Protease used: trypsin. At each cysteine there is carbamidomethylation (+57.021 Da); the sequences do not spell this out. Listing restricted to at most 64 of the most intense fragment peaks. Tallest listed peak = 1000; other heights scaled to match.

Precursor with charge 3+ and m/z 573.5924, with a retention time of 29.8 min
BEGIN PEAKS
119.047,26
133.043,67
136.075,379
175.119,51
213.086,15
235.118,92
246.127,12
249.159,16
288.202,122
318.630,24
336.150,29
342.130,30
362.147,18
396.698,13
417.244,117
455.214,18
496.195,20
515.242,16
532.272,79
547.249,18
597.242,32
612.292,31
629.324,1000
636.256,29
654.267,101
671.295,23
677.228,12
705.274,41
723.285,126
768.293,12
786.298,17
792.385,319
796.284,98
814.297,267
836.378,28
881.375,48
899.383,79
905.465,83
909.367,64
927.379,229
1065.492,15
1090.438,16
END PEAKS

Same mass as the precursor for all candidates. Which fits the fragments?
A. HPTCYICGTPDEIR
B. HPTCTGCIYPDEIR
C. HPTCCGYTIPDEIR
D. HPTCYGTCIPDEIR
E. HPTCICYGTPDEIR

B, that is, HPTCTGCIYPDEIR. Matched ions (b and y): 9 for A, 17 for B, 9 for C, 9 for D and 9 for E.

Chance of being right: 0.99
Marked peaks: 175.119 = y_1, 288.202 = y_2, 417.244 = y_3, 532.272 = y_4, 629.324 = y_5, 792.385 = y_6, 396.698 = y_6++, 905.465 = y_7, 1065.492 = y_8, 612.292 = y_10++, 235.118 = b_2, 496.195 = b_4, 597.242 = b_5, 654.267 = b_6, 814.297 = b_7, 927.379 = b_8, 1090.438 = b_9, 515.242 = y_4-NH3, 636.256 = b_6-H2O, 318.630 = b_6-H2O++, 796.284 = b_7-H2O, 909.367 = b_8-H2O, 786.298 = a_7, 899.383 = a_8, 213.086 = int. PD, 342.130 = int. PDE, 455.214 = int. PDEI, 133.043 = C(cam) immonium, 136.075 = Y immonium